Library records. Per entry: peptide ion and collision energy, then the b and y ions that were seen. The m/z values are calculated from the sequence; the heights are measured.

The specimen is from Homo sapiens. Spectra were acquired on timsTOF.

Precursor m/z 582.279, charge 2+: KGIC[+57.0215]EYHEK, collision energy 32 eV
276.155 815 y(2)+
413.214 730 y(3)+
459.238 538 b(4)+
576.278 330 y(4)+
588.281 254 b(5)+
705.320 592 y(5)+
751.344 446 b(6)+
865.351 230 y(6)+
888.403 676 b(7)+
978.435 768 y(7)+
1017.446 461 b(8)+
1035.456 999 y(8)+

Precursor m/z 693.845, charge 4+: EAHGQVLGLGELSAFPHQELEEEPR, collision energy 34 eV
272.172 248 y(2)+
338.146 418 b(3)+
395.167 222 b(4)+
401.214 344 y(3)+
515.246 486 y(8)++
523.226 407 b(5)+
530.257 455 y(4)+
546.278 919 b(11)++
583.775 899 y(9)++
622.294 560 b(6)+
632.302 994 y(10)++
646.336 507 b(13)++
659.299 317 y(5)+
705.836 941 y(11)++
735.378 428 b(7)+
741.355 164 y(12)++
772.384 391 y(6)+
784.871 999 y(13)++
792.400 597 b(8)+
841.413 629 y(14)++
901.426 248 y(7)+
905.484 296 b(9)+
905.934 354 y(15)++
934.445 634 y(16)++
962.505 386 b(10)+
990.987 428 y(17)++
1019.497 708 y(18)++
1029.485 254 y(8)+
1057.537 206 b(20)++
1076.039 169 y(19)++
1091.548 344 b(11)+
1166.544 275 y(9)+
1263.596 248 y(10)+
1481.702 164 y(12)+

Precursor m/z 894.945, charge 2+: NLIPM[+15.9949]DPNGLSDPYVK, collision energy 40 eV
228.134 759 b(2)+
341.218 728 b(3)+
506.297 999 y(4)+
708.356 780 y(6)+
1351.620 458 y(12)+
1448.673 666 y(13)+

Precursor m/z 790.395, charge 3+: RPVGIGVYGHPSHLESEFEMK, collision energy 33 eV
278.153 423 y(2)+
407.196 999 y(3)+
518.788 748 b(10)++
575.266 329 y(9)++
667.308 576 y(11)++
770.339 317 y(6)+
800.423 608 b(15)++
899.510 267 b(9)+
908.460 481 b(17)++
1012.466 267 y(8)+
1036.569 432 b(10)+
1046.516 222 b(19)++
1107.038 189 y(20)++
1112.036 259 b(20)++

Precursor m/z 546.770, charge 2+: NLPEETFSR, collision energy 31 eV
262.151 370 y(2)+
325.187 430 b(3)+
409.219 377 y(3)+
510.267 450 y(4)+
639.310 205 y(5)+
684.320 675 b(6)+
768.352 582 y(6)+
831.388 324 b(7)+
865.405 999 y(7)+
978.489 602 y(8)+